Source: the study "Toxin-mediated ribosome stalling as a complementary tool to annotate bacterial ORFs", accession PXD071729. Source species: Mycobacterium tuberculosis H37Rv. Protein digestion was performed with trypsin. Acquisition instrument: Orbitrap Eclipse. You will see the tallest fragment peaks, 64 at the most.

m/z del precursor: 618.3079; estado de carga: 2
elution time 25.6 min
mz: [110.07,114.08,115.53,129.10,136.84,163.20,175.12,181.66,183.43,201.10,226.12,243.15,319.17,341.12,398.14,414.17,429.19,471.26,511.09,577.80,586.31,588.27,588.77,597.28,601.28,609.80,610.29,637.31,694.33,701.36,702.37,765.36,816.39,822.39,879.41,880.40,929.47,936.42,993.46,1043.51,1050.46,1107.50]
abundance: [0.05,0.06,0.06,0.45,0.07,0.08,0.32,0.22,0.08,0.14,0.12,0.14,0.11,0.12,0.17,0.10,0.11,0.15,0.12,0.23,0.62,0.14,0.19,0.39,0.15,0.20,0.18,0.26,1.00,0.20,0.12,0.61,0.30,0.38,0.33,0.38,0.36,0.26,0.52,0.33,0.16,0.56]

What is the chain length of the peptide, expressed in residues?
11 residues long.

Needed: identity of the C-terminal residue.
Arginine (R)

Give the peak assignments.
175.12 is y1 | 226.12 is b2-NH3 | 243.15 is b2 | 471.26 is b4 | 586.31 is prec-CH4SO 2+ | 609.80 is prec-NH3 2+ | 701.36 is y7-CH4SO | 765.36 is y7 | 816.39 is y8-CH4SO | 880.40 is y8 | 929.47 is y9-CH4SO | 993.46 is y9 | 1043.51 is y10-CH4SO | 1107.50 is y10

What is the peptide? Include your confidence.
1. KNIDTGM(ox)GVER: secure

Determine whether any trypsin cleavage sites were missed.
1 missed, following K1.

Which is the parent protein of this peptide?
Alanine--tRNA ligase (alaS, P9WFW7), residues 226 to 236.